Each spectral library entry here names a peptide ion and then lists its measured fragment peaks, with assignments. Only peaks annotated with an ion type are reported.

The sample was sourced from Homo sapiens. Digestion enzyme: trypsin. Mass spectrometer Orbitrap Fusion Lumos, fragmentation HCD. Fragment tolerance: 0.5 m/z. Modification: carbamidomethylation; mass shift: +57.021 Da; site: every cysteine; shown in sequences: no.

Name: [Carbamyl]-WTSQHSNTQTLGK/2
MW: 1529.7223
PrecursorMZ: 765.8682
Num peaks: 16
129.11 18 y1-H2O
147.10 18 y1
187.10 22 y2-NH3
204.12 56 y2
230.07 18 b1
317.25 30 y3
331.13 16 b2
418.32 26 y4
600.87 25 y11 2+
651.36 41 y12 2+
744.40 100 y7-NH3
756.92 19 prec-H2O 2+
848.46 46 y8
849.48 27 y8 isotope
985.47 58 b8 or y9
1200.62 18 y11
How sure: highly likely, 90%